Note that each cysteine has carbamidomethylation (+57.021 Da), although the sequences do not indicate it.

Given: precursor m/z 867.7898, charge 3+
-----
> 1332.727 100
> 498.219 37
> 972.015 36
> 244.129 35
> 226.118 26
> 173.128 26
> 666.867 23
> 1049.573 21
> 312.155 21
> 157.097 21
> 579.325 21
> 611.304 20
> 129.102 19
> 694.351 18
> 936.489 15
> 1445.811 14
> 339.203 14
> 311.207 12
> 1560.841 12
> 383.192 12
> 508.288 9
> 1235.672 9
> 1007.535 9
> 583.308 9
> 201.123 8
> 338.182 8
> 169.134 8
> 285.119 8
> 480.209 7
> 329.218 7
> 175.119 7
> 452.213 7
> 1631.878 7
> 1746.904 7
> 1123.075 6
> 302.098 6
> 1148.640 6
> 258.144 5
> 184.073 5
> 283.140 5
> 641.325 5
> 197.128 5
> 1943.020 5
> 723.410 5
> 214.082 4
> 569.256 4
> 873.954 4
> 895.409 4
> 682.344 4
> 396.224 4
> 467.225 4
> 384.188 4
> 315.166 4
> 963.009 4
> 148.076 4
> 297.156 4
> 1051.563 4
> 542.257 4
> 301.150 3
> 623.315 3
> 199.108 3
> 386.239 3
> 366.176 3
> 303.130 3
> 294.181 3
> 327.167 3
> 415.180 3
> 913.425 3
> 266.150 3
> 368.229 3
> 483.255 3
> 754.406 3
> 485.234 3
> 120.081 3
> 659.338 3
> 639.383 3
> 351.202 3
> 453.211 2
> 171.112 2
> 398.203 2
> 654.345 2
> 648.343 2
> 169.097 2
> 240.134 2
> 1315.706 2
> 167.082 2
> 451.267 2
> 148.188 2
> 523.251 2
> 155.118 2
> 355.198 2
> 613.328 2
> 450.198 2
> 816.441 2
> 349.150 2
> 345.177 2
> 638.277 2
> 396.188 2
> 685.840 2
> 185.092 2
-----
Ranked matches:
- GVSIGSSAPVDADLPSVLK[+114.0429]DAGLYR: 0.99
Elemental formula: C113H185N31O39; Share of listed intensity explained: 79%; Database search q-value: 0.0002; Taxon: Phaffia rhodozyma
Marked peaks:
129.102 a2
157.097 b2
167.082 int PS-H2O
169.097 int AP
169.134 int PV-CO
171.112 int IG
173.128 int SI-CO
175.119 y1
185.092 int PS
197.128 int PV
201.123 int SI
226.118 b3-H2O
240.134 int SIG-H2O
244.129 b3
258.144 int SIG
302.098 int DAD
303.130 int GSSA
312.155 int PVD
338.182 y2
339.203 b4-H2O
345.177 int SIGS
355.198 int SAPV
383.192 int APVD
396.224 b5-H2O
415.180 int DADL
451.267 y3
483.255 b6-H2O
498.219 int PVDAD
508.288 y4
579.325 y5
611.304 int PVDADL
639.383 int PSVLK[+114.0429]
641.325 b8-H2O
659.338 b8
666.867 y11²⁺
694.351 y6
723.410 y12²⁺
754.406 int PSVLK[+114.0429]D
816.441 y14²⁺
873.954 y15²⁺
936.489 y7
963.009 y17-H2O²⁺
972.015 y17²⁺
1007.535 y18²⁺
1049.573 y8
1123.075 y21²⁺
1148.640 y9
1235.672 y10
1315.706 y11-NH3
1332.727 y11
1445.811 y12
1560.841 y13
1631.878 y14
1746.904 y15
1943.020 y17

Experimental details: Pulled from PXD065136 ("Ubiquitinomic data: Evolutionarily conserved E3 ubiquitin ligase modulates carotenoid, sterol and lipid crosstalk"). The sample derives from Phaffia rhodozyma. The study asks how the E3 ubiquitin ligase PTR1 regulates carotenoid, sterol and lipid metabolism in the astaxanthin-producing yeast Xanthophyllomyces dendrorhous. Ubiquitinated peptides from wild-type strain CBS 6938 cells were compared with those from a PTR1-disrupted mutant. The sample: strain: CBS 6938; genotype: wild type; material: cells; time: 12 h culture; extract: K-ε-GG ubiquitin remnant peptide enrichment. Proteins were subjected to digestion with trypsin. Setup: Q Exactive HF-X, HCD.